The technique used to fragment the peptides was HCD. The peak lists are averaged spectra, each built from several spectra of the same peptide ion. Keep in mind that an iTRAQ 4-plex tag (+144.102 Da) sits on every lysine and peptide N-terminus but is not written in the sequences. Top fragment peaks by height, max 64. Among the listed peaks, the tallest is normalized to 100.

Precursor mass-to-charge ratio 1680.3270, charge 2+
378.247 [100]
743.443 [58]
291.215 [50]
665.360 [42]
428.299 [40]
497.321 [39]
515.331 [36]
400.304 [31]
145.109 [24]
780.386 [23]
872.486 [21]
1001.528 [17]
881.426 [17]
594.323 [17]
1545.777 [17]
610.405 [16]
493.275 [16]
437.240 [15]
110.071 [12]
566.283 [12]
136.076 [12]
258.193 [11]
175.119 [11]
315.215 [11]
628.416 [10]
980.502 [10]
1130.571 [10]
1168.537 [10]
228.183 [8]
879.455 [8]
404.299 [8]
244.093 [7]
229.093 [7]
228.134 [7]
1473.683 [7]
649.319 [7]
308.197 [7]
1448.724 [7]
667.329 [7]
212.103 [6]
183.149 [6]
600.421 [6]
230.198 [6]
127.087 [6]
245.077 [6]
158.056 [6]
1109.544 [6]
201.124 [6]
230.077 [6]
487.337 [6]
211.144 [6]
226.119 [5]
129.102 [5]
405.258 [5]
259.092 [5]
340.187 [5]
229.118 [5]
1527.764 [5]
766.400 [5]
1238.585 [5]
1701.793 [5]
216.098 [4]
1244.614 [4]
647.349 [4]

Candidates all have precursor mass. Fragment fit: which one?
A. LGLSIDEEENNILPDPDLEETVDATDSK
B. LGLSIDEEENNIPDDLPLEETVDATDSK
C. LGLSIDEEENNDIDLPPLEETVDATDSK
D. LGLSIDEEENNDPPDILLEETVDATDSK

C, that is, LGLSIDEEENNDIDLPPLEETVDATDSK. The matched b and y ions number 20 for A, 21 for B, 24 for C and 21 for D.

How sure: 99%
Fragment assignments: 378.247: y2 | 743.443: b6 | 291.215: y1 | 665.360: y5 | 428.299: b3 | 497.321: b4-H2O | 515.331: b4 | 400.304: a3 | 145.109: whole tag | 780.386: y6 | 872.486: b7 | 1001.528: b8 | 594.323: y4 | 1545.777: y13 | 610.405: b5-H2O | 493.275: y3 | 437.240: internal PPLE | 566.283: internal PPLEE | 258.193: b1 | 315.215: b2 | 628.416: b5 | 980.502: y8 | 1130.571: b9 | 879.455: y7 | 244.093: internal EN | 229.093: internal NN | 1473.683: b12 | 308.197: internal LPP | 1448.724: y12 | 667.329: internal PPLEET | 183.149: internal LP-CO | 600.421: a5 | 230.198: a1 | 245.077: internal DE | 1109.544: y9 | 201.124: internal LS | 230.077: internal ND | 487.337: a4 | 211.144: internal LP | 259.092: internal EE | 340.187: internal PLE | 229.118: internal ID | 1527.764: y13-H2O | 1238.585: y10 | 1701.793: b14 | 216.098: internal EN-CO | 1244.614: b10 | 647.349: y5-H2O